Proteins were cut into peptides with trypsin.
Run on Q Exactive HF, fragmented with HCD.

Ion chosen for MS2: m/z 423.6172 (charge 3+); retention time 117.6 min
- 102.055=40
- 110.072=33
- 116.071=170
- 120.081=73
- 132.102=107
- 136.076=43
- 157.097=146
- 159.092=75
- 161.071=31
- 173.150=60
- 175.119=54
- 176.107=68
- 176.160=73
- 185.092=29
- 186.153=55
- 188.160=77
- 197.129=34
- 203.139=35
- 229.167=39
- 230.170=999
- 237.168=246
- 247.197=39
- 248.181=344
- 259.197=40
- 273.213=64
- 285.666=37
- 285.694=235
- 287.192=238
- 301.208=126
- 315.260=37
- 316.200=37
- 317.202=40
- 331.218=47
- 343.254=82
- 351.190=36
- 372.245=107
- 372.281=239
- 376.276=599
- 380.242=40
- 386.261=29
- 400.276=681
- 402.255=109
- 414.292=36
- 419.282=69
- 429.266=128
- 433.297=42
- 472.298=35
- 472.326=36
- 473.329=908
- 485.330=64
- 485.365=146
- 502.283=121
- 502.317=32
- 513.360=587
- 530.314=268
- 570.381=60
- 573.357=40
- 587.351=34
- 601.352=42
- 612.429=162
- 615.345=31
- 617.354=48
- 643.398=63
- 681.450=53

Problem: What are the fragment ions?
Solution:
| m/z | ion |
|---|---|
| 157.097 | int. SP-CO |
| 185.092 | int. SP |
| 230.170 | tag ion |
| 237.168 | y2 2+ |
| 259.197 | a1 |
| 285.694 | y3 2+ |
| 287.192 | b1 |
| 372.281 | a2 |
| 376.276 | y1 |
| 400.276 | b2 |
| 473.329 | y2 |
| 485.365 | a3 |
| 513.360 | b3 |
| 570.381 | y3 |
| 612.429 | b4 |
| 681.450 | b5-H2O |

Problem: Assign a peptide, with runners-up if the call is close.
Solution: [+229.1629]-GLIVSPPK[+229.1629]
Confidence: firm, 99%
Close rivals: none in contention